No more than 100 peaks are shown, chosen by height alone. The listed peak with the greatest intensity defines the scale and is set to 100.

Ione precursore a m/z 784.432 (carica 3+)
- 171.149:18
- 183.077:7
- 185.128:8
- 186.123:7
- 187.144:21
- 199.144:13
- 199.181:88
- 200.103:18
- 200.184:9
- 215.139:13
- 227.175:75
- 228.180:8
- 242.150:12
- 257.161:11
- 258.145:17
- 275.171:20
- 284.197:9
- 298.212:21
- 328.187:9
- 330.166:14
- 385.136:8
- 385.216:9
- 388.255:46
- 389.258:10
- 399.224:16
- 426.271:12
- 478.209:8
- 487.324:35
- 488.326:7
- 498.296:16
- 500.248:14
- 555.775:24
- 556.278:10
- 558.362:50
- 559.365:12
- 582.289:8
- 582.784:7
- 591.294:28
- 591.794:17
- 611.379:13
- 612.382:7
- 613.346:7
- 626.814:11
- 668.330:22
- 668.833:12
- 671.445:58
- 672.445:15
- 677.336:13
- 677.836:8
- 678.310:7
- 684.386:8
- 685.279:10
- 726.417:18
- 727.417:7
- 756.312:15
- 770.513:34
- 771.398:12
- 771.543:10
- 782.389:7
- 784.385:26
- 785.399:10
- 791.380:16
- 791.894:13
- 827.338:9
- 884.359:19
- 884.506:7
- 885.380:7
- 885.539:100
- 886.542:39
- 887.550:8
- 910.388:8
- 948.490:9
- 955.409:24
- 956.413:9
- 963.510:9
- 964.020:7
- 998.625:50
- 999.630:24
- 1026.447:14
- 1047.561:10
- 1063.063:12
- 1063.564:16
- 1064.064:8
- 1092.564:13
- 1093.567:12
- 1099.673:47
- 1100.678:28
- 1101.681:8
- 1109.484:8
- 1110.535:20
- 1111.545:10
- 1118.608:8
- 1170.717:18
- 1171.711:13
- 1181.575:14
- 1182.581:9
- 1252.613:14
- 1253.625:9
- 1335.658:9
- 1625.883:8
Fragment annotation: y2 (275.171) | y3 (388.255) | y4 (487.324) | y5 (558.362) | y6 (671.445) | y7 (770.513) | y8 (885.539) | y9 (998.625) | y10 (1099.673) | y11 (1170.717) | y16 (1625.883) | y19²⁺ (963.510) | y21²⁺ (1063.063) | b2 (227.175) | b3 (298.212) | b4 (426.271) | b7 (726.417) | b11 (1110.535) | b11²⁺ (555.775) | b12 (1181.575) | b12²⁺ (591.294) | b13 (1252.613) | b13²⁺ (626.814) | b14²⁺ (677.336) | y2-H2O (257.161) | y2-NH3 (258.145) | b12-H2O²⁺ (582.289) | b12-NH3²⁺ (582.784) | b14-H2O (1335.658) | b14-H2O²⁺ (668.330) | b16-H2O²⁺ (782.389) | a2 (199.181) | internal LA (185.128) | internal GK (186.123) | internal TL-CO (187.144) | internal AQ (200.103) | internal TL (215.139) | internal LQ (242.150) | internal VLA (284.197) | internal LDV (328.187) | internal TLD (330.166) | internal DPDG (385.136) | internal AQGK (385.216) | internal DVLA (399.224) | a2 M+1 (200.184) | b2 M+1 (228.180) | y3 M+1 (389.258) | y4 M+1 (488.326) | b11²⁺ M+1 (556.278) | y5 M+1 (559.365) | b12²⁺ M+1 (591.794) | b14-H2O²⁺ M+1 (668.833) | y6 M+1 (672.445) | b14²⁺ M+1 (677.836) | b7 M+1 (727.417) | y8 M+1 (886.542) | y8 M+2 (887.550) | y19²⁺ M+1 (964.020) | y9 M+1 (999.630) | y21²⁺ M+1 (1063.564) | y21²⁺ M+2 (1064.064) | y10 M+1 (1100.678) | y10 M+2 (1101.681) | b11 M+1 (1111.545) | y11 M+1 (1171.711) | b12 M+1 (1182.581) | b13 M+1 (1253.625)
Rank 1: LLAQGKDPDGDAATLDVLAVLQK (confidence 0.99)
Monoisotopic mass: 2350.2744 Da | Share of listed intensity explained: 78% | Bonds covered: 15 of 22 | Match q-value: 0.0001 | Protein: Sulfite reductase subunit alpha (F7D13_10500, A0ABX6EI14) | Residues: 273-295 | Precursor neutral mass: 2350.274 Da | Stretches of unproven order: G5-D7, P8-D11, Q22-K23

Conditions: This sample is of Methylocystis hydrogenophila origin. Protease: trypsin. The peptides were measured on Q Exactive.